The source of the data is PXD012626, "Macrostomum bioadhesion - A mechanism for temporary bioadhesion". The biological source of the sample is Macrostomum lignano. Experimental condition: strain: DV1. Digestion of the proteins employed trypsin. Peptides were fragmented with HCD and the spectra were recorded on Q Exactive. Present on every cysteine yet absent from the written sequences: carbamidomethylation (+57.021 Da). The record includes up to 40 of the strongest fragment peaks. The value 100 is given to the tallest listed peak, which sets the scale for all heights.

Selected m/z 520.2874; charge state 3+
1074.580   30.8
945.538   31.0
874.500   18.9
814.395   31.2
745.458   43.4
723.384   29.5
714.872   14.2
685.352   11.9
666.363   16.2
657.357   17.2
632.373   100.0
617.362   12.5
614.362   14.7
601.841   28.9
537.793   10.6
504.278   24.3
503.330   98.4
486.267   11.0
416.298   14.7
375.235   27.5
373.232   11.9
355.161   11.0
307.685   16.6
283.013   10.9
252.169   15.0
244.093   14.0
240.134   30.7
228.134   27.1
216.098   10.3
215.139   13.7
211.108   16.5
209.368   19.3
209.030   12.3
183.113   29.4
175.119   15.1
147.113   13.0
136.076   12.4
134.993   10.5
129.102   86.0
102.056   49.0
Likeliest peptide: LNEKEAELESLRK - 99%
PTMs: none | Mass error: +2.6 ppm | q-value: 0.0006 | Precursor neutral mass: 1557.840 Da
Assigned peaks:
1074.580   30.8 [y(9)]
945.538   31.0 [y(8)]
874.500   18.9 [y(7)]
814.395   31.2 [b(7)]
745.458   43.4 [y(6)]
723.384   29.5 [y(12)(2+)]
714.872   14.2 [y(12)-NH3(2+)]
685.352   11.9 [b(6)]
666.363   16.2 [y(11)(2+)]
657.357   17.2 [y(11)-H2O(2+)]
632.373   100.0 [y(5)]
617.362   12.5 [n/a]
614.362   14.7 [y(5)-H2O]
601.841   28.9 [y(10)(2+)]
537.793   10.6 [y(9)(2+)]
504.278   24.3 [n/a]
503.330   98.4 [y(4)]
486.267   11.0 [int ESLR]
416.298   14.7 [y(3)]
375.235   27.5 [n/a]
373.232   11.9 [y(6)(2+)]
355.161   11.0 [n/a]
307.685   16.6 [y(5)-H2O(2+)]
283.013   10.9 [n/a]
252.169   15.0 [y(4)(2+)]
244.093   14.0 [int NE]
240.134   30.7 [n/a]
228.134   27.1 [b(2)]
216.098   10.3 [int NE-CO]
215.139   13.7 [n/a]
211.108   16.5 [b(2)-NH3]
209.368   19.3 [n/a]
209.030   12.3 [n/a]
183.113   29.4 [n/a]
175.119   15.1 [n/a]
147.113   13.0 [y(1)]
136.076   12.4 [n/a]
134.993   10.5 [n/a]
129.102   86.0 [y(1)-H2O]
102.056   49.0 [imm. E]